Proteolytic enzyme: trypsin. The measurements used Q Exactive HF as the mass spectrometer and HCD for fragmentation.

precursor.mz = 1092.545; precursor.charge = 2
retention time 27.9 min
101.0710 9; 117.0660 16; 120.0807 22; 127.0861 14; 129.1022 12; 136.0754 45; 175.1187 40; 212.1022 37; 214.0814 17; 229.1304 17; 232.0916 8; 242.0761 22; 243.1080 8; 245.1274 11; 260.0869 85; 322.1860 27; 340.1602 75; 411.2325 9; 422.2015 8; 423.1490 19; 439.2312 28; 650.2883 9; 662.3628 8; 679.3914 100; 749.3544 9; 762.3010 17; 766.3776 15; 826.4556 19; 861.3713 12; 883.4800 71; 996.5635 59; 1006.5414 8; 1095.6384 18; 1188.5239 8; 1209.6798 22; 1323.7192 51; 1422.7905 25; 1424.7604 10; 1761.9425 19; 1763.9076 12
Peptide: (cam)-SDYPNQVNNVLGFPFIFR
ID confidence: 0.70
Other candidates: another sequence or form 0.30
Annotated peaks:
ion	m/z
y1	175.1187
y2	322.1860
y5	679.3914
y6	826.4556
y7	883.4800
y8	996.5635
y9	1095.6384
y10	1209.6798
y11	1323.7192
y11++	662.3628
y12	1422.7905
y15	1761.9425
b2	260.0869
b3	423.1490
b6	762.3010
b7	861.3713
b10	1188.5239
b2-H2O	242.0761
a1	117.0660
a2	232.0916
internal PN	212.1022
internal NQ	243.1080
internal FP	245.1274
internal PNQ	340.1602
internal PNQV	439.2312
immonium Q	101.0710
immonium F	120.0807
immonium Y	136.0754